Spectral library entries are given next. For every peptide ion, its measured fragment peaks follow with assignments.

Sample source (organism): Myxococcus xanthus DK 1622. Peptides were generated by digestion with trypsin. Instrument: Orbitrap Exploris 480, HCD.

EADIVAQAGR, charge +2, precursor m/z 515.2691
(270.1085 3%)
(272.1712 3%)
(286.1505 3%) = y3-NH3
(298.1035 26%) = b3-H2O
(300.1554 3%) = internal ADI
(303.1776 15%) = y3
(316.1139 27%) = b3
(365.1821 3%)
(365.7016 2%)
(383.1927 31%)
(401.2032 10%) = a4
(411.1878 18%) = b4-H2O
(414.2115 3%) = y4-NH3
(423.2199 2%)
(429.1962 6%) = b4
(431.2358 20%) = y4
(436.1933 4%)
(464.2555 4%)
(482.2586 3%)
(485.2472 3%) = y5-NH3
(500.2702 2%) = a5
(502.2733 98%) = y5
(505.7793 2%)
(506.2903 4%)
(510.2538 6%) = b5-H2O
(528.2667 2%) = b5
(584.3177 3%) = y6-NH3
(601.2158 2%)
(601.3419 100%) = y6
(673.8814 11%)
(676.3387 4%)
(688.3596 2%)
(714.4277 18%) = y7
(740.3375 12%)
(787.4156 2%)
(789.4323 2%)
(807.3754 3%)
(829.4520 33%) = y8
(871.3774 7%)
(900.4956 3%) = y9
How sure: very strong